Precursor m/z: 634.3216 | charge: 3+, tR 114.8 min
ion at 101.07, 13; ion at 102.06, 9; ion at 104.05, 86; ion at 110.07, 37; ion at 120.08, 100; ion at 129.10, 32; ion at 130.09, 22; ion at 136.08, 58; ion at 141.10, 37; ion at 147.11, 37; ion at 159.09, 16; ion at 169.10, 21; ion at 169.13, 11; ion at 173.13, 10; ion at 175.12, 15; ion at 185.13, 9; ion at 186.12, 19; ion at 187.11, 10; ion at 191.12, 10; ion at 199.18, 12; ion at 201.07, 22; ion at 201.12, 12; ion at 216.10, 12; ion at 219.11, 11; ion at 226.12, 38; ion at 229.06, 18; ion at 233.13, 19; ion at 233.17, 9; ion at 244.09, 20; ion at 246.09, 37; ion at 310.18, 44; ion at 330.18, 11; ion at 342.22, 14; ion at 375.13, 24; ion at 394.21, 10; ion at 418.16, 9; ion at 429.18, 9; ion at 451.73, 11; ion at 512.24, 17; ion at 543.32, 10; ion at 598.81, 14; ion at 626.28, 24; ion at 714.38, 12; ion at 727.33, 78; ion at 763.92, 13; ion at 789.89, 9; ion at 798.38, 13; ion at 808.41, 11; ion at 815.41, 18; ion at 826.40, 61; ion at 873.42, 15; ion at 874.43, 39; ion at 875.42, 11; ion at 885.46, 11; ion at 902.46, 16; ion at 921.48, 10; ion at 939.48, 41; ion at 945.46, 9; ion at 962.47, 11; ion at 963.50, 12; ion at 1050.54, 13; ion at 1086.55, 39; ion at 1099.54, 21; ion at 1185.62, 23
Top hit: MNEVGK(+57.02)VFLVTNSDYK
Match confidence: 75%
Precursor neutral mass: 1899.943 Da
Ions assigned:
ion at 101.07, 13 none; ion at 102.06, 9 imm E; ion at 104.05, 86 imm M; ion at 110.07, 37 none; ion at 120.08, 100 imm F; ion at 129.10, 32 y1-H2O; ion at 130.09, 22 y1-NH3; ion at 136.08, 58 imm Y; ion at 141.10, 37 none; ion at 147.11, 37 y1; ion at 159.09, 16 none; ion at 169.10, 21 none; ion at 169.13, 11 none; ion at 173.13, 10 internal VT-CO; ion at 175.12, 15 none; ion at 185.13, 9 none; ion at 186.12, 19 none; ion at 187.11, 10 none; ion at 191.12, 10 none; ion at 199.18, 12 none; ion at 201.07, 22 none; ion at 201.12, 12 internal VT; ion at 216.10, 12 internal TN; ion at 219.11, 11 none; ion at 226.12, 38 none; ion at 229.06, 18 b2-NH3; ion at 233.13, 19 none; ion at 233.17, 9 none; ion at 244.09, 20 internal NE; ion at 246.09, 37 b2; ion at 310.18, 44 y2; ion at 330.18, 11 none; ion at 342.22, 14 internal VGK(+57.02); ion at 375.13, 24 b3; ion at 394.21, 10 none; ion at 418.16, 9 internal TNSD; ion at 429.18, 9 none; ion at 451.73, 11 none; ion at 512.24, 17 y4; ion at 543.32, 10 none; ion at 598.81, 14 none; ion at 626.28, 24 y5; ion at 714.38, 12 y12++; ion at 727.33, 78 y6; ion at 763.92, 13 y13++; ion at 789.89, 9 none; ion at 798.38, 13 b7-NH3; ion at 808.41, 11 none; ion at 815.41, 18 b7; ion at 826.40, 61 y7; ion at 873.42, 15 none; ion at 874.43, 39 none; ion at 875.42, 11 none; ion at 885.46, 11 y15++; ion at 902.46, 16 none; ion at 921.48, 10 none; ion at 939.48, 41 y8; ion at 945.46, 9 b8-NH3; ion at 962.47, 11 b8; ion at 963.50, 12 none; ion at 1050.54, 13 none; ion at 1086.55, 39 y9; ion at 1099.54, 21 none; ion at 1185.62, 23 y10

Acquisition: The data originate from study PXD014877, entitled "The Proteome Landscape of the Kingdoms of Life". Sample conditions: organism: Gallus gallus; fraction: high-pH fraction 7. Protein cleavage by trypsin. Run on Q Exactive, fragmented with HCD.